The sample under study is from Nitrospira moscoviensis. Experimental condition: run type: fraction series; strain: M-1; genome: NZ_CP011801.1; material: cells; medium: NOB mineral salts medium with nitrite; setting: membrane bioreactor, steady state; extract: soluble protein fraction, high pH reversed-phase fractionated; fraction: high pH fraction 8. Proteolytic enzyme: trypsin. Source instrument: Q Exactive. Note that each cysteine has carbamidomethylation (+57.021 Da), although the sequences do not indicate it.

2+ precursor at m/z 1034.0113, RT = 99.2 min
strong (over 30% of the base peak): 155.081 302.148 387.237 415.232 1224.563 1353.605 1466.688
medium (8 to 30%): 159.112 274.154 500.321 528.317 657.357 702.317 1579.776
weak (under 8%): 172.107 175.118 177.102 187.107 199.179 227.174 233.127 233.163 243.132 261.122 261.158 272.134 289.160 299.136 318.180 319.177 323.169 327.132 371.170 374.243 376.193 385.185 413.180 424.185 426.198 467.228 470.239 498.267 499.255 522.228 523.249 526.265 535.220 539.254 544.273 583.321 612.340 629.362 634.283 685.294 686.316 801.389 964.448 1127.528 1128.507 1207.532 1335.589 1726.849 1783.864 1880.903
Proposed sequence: SVPGFLIEPYYVYYSNR (high)
Elemental formula: C100H139N21O27 | Calculated mass: 2066.0149 Da | Mass error: -3.3 ppm | Bond coverage: 14 of 16 | Protein match: Alginate export domain-containing protein (NITMOv2_4425, A0A0K2GIM6) | Residues: 306-322 | Taxon: Nitrospira moscoviensis | Stretches of unproven order: S1-V2, P9-Y10
What each peak is: 175.118: y1, 289.160: y2, 376.193: y3, 539.254: y4, 702.317: y5, 801.389: y6, 964.448: y7, 1224.563: y9, 1353.605: y10, 1466.688: y11, 1579.776: y12, 1726.849: y13, 1783.864: y14, 1880.903: y15, 187.107: b2, 272.134: y2-17, 522.228: y4-17, 685.294: y5-17, 1207.532: y9-17, 1335.589: y10-18, 323.169: b4-18, 470.239: b5-18, 583.321: b6-18, 159.112: a2, 155.081: int(PG), 199.179: int(LI-28), 227.174: int(LI), 233.127: int(PY-28), 233.163: int(FL-28), 243.132: int(IE), 261.122: int(PY), 261.158: int(FL), 299.136: int(YY-28), 302.148: int(PGF), 318.180: int(GFL), 327.132: int(YY), 374.243: int(FLI), 415.232: int(PGFL), 424.185: int(PYY), 426.198: int(YYV), 523.249: int(PYYV), 528.317: int(PGFLI), 657.357: int(PGFLIE), 686.316: int(PYYVY)